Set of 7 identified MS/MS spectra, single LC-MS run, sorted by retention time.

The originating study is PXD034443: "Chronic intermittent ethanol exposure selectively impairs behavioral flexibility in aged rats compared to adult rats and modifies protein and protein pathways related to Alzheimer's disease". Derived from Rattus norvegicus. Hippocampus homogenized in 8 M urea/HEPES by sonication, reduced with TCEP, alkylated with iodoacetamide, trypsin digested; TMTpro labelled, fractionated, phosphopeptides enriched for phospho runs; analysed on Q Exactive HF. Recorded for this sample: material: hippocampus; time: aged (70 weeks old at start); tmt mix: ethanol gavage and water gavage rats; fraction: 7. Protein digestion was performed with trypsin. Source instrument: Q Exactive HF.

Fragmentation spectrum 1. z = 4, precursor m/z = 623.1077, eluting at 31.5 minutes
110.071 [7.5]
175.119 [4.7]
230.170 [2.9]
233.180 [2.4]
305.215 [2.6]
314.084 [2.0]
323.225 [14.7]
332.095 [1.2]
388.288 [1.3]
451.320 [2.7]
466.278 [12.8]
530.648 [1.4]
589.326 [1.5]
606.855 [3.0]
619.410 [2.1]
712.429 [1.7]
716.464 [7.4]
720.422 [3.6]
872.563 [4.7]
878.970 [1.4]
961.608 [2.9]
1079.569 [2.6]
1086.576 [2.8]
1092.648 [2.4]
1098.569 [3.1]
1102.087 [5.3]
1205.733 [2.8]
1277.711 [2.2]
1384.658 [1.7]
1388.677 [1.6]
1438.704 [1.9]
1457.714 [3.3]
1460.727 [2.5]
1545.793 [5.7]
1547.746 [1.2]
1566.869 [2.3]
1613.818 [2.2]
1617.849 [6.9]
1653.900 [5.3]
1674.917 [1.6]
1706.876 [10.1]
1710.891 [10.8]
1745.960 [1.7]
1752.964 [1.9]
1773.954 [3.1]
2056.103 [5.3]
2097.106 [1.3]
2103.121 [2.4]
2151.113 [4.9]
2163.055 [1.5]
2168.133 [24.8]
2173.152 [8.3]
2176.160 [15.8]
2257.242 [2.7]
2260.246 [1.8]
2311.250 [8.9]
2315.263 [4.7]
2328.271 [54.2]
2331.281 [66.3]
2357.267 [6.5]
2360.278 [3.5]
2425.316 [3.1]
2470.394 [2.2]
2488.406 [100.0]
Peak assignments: whole tag at 305.215, y1 at 451.320, b3-18 at 589.326, y8^2+ at 606.855, y3 at 619.410, y4 at 716.464, b4 at 720.422, y5 at 872.563, b13-17^2+ at 878.970, b9 at 1277.711, y11-17 at 1566.869, b12 at 1617.849, y12-17 at 1653.900, a13 at 1745.960, y13-17 at 1752.964, b13 at 1773.954
Interpretation: [TMTpro]-SQSLVSSQRPQDRPPAK[TMTpro] (0.90)
Elemental formula: C94[13C]14H183N29[15N]4O33; Theoretical neutral mass: 2488.4007 Da; Intensity explained: 11%; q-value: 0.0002; Taxon: Rattus norvegicus

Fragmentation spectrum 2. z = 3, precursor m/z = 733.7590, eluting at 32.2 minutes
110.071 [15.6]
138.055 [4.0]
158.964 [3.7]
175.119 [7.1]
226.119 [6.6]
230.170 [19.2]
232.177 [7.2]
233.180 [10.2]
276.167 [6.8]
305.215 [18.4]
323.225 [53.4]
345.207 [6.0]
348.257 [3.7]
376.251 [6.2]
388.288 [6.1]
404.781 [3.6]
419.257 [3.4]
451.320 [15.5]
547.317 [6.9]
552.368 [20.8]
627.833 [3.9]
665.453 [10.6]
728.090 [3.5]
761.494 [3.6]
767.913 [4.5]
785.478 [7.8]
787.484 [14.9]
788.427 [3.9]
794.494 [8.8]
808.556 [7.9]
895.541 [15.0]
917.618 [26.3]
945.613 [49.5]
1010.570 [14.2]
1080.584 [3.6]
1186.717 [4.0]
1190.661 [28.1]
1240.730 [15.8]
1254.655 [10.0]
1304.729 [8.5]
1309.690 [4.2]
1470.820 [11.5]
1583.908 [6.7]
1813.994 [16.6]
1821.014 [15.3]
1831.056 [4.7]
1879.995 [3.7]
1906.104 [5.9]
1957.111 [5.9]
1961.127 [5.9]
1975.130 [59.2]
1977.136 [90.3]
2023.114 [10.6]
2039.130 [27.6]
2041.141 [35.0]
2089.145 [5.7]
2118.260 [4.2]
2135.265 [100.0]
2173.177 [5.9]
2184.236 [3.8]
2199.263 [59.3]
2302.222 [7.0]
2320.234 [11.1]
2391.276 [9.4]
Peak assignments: imm(H) at 110.071, whole tag at 305.215, a1 at 348.257, b1 at 376.251, b2^2+ at 404.781, y1 at 451.320, y2 at 552.368, y8^2+ at 627.833, y3 at 665.453, prec-17^3+ at 728.090, b8^2+ at 767.913, y4 at 794.494, b2 at 808.556, y5 at 895.541, a3 at 917.618, b3 at 945.613, y6 at 1010.570, y8-64 at 1190.661, b6-64 at 1240.730, y8 at 1254.655, b6 at 1304.729, b8-64 at 1470.820, b9-64 at 1583.908, prec at 2199.263
Interpretation: [TMTpro]-AK[TMTpro]HPM[Oxidation]DTEITK[TMTpro] (0.99)
Elemental formula: C78[13C]21H166N18[15N]6O28S; Theoretical neutral mass: 2198.2551 Da; Intensity explained: 38%; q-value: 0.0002; Taxon: Rattus norvegicus

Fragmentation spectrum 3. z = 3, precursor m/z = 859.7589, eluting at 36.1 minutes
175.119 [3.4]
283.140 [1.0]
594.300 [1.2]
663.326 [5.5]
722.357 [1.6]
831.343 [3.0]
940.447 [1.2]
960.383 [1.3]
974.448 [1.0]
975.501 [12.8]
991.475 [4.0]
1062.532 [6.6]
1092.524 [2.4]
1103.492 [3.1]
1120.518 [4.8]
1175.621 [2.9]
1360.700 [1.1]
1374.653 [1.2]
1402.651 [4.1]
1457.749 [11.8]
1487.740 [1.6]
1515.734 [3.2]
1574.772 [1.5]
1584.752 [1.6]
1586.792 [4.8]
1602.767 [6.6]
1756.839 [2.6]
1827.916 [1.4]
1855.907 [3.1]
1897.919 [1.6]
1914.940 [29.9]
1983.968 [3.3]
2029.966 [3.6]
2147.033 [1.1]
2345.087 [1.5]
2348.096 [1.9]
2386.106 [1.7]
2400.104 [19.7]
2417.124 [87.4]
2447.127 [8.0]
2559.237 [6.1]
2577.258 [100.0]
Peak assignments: y1 at 175.119, int. PGQ at 283.140, y4 at 594.300, b3 at 663.326, y5 at 722.357, b6-17 at 974.448, y8 at 975.501, b6 at 991.475, y9 at 1062.532, a7 at 1092.524, b7-17 at 1103.492, b7 at 1120.518, y10 at 1175.621, y12 at 1360.700, a10 at 1374.653, b10 at 1402.651, y13 at 1457.749, a11 at 1487.740, b11 at 1515.734, a12 at 1574.772, b12-18 at 1584.752, y14 at 1586.792, b12 at 1602.767, b14 at 1756.839, a15 at 1827.916, b15 at 1855.907, y17-17 at 1897.919, y17 at 1914.940, b16 at 1983.968, y18 at 2029.966, b17 at 2147.033, b19-17 at 2386.106, prec at 2577.258
Interpretation: [TMTpro]-NEDGRDEPGQLSPGVQYQQR (0.99)
Elemental formula: C101[13C]7H170N32[15N]2O39; Theoretical neutral mass: 2576.2540 Da; Intensity explained: 64%; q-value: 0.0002; Taxon: Rattus norvegicus

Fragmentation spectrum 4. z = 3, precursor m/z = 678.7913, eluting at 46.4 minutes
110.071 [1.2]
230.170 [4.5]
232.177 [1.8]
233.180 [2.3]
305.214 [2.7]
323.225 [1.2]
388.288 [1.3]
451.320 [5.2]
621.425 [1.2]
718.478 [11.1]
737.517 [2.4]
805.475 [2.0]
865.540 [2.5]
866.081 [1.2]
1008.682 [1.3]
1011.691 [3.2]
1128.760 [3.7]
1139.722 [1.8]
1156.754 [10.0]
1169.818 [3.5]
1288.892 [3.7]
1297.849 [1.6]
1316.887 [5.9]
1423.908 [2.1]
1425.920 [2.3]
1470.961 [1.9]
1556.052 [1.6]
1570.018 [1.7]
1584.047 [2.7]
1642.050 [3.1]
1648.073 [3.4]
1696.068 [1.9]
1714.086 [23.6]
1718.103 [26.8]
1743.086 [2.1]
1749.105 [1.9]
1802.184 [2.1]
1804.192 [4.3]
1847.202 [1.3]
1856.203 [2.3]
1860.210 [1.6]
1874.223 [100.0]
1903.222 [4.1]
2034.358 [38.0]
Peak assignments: whole tag at 305.214, y1 at 451.320, y3 at 621.425, y4 at 718.478, b1 at 737.517, y5 at 865.540, b2 at 1169.818, a3 at 1288.892, y6 at 1297.849, b3 at 1316.887, b5 at 1470.961, a6 at 1556.052, b6 at 1584.047, prec at 2034.358
Interpretation: [TMTpro]-K[TMTpro]K[TMTpro]FPGIK[TMTpro] (0.90)
Elemental formula: C72[13C]28H168N14[15N]8O20; Theoretical neutral mass: 2033.3507 Da; Intensity explained: 28%; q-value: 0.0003

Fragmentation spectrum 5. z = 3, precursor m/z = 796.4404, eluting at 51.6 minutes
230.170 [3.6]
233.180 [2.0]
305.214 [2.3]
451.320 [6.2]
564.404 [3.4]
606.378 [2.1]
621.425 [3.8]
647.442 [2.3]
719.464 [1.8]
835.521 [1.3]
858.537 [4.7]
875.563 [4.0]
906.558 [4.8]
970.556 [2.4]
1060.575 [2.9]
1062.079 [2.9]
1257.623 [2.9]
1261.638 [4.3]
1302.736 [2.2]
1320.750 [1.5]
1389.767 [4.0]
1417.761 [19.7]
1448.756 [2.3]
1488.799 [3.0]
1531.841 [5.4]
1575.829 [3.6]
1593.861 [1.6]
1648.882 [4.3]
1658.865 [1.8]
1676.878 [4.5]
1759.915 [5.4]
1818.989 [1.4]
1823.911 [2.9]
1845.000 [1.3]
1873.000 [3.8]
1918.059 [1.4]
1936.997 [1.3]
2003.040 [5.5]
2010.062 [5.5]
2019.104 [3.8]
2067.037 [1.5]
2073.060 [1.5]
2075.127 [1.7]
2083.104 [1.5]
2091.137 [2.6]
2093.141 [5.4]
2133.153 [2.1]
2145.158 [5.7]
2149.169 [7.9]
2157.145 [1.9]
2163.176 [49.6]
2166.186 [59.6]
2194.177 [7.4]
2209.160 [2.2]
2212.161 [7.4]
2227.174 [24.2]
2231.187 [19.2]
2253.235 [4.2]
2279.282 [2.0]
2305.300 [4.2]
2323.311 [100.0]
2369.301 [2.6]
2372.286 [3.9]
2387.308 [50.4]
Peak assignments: whole tag at 305.214, y1 at 451.320, y2 at 564.404, b3 at 606.378, y3-64 at 647.442, b4 at 719.464, y5-64 at 835.521, b5-17 at 858.537, b5 at 875.563, y6-64 at 906.558, y6 at 970.556, b10 at 1302.736, a11 at 1389.767, b11 at 1417.761, y12-64 at 1448.756, b12 at 1488.799, b13 at 1575.829, a14 at 1648.882, b14-18 at 1658.865, b14 at 1676.878, b15-64 at 1759.915, b15 at 1823.911, b16-64 at 1873.000, y16-64 at 1918.059, b16 at 1936.997, prec at 2387.308
Interpretation: [TMTpro]-TSILRPGGSEDASTM[Oxidation]LK[TMTpro] (0.90)
Elemental formula: C89[13C]14H177N23[15N]4O34S; Theoretical neutral mass: 2386.3023 Da; Intensity explained: 28%; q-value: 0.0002; Taxon: Rattus norvegicus

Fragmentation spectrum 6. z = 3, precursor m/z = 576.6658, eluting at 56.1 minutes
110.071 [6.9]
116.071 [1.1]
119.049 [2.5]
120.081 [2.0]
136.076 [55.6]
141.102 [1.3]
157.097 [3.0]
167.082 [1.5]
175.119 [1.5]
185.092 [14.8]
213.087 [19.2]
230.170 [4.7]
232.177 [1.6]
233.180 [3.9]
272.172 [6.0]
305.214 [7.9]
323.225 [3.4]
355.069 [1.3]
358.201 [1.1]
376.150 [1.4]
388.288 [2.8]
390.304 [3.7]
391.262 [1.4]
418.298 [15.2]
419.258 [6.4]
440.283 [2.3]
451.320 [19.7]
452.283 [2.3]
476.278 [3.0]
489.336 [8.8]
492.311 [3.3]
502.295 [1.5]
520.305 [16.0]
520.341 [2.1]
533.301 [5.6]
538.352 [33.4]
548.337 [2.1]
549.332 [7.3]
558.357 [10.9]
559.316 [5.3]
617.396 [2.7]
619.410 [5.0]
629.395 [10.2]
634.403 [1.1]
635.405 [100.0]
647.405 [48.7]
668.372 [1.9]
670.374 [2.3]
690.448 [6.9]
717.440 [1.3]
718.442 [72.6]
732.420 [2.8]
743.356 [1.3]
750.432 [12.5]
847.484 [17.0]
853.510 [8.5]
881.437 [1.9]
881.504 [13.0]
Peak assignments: imm(Y) at 136.076, int. PS-28 at 157.097, int. PS-18 at 167.082, int. PS at 185.092, int. PD at 213.087, whole tag at 305.214, int. YPD at 376.150, a1 at 390.304, b1 at 418.298, y1 at 451.320, b2 at 489.336, y2-18 at 520.341, y2 at 538.352, b3-18 at 558.357, y3-18 at 617.396, a4 at 619.410, b4-18 at 629.395, y3 at 635.405, b4 at 647.405, a5 at 690.448, b5 at 718.442, y4-18 at 732.420, y4 at 750.432, y5 at 847.484, a6 at 853.510, b6 at 881.504
Interpretation: [TMTpro]-LASAAYPDPSK[TMTpro] (0.99)
Elemental formula: C66[13C]14H128N14[15N]4O23; Theoretical neutral mass: 1726.9751 Da; Intensity explained: 82%; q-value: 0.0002; Taxon: Rattus norvegicus

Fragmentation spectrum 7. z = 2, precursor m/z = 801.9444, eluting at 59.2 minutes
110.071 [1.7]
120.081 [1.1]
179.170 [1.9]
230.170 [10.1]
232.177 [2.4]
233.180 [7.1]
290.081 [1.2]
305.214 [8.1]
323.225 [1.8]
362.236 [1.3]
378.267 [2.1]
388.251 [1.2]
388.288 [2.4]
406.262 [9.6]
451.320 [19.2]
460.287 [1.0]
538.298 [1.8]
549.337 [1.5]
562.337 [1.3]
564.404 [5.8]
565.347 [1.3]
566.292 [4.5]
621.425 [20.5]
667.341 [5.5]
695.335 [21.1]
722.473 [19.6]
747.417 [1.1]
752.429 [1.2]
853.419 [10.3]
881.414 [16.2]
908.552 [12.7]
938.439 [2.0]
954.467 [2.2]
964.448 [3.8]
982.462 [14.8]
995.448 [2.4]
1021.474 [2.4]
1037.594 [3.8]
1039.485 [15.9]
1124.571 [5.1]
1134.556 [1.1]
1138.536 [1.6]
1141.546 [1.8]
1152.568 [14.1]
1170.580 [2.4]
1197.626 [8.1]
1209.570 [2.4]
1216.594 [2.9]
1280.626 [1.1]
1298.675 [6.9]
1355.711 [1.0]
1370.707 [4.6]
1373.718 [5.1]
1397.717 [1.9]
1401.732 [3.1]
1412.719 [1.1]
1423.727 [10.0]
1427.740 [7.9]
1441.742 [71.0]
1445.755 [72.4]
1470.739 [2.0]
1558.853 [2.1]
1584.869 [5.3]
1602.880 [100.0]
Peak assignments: whole tag at 305.214, a1 at 378.267, b1 at 406.262, y1 at 451.320, a2 at 538.298, y2 at 564.404, b2 at 566.292, y3 at 621.425, a3 at 667.341, b3 at 695.335, y4 at 722.473, a4 at 853.419, b4 at 881.414, y5 at 908.552, a5 at 954.467, b5-18 at 964.448, b5 at 982.462, b6-18 at 1021.474, y6 at 1037.594, b6 at 1039.485, a7 at 1124.571, b7-18 at 1134.556, b7 at 1152.568, y7 at 1197.626, prec at 1602.880
Interpretation: [TMTpro]-TC[Carbamidomethyl]EWTGLK[TMTpro] (0.99)
Elemental formula: C59[13C]14H117N13[15N]4O20S; Theoretical neutral mass: 1601.8733 Da; Intensity explained: 57%; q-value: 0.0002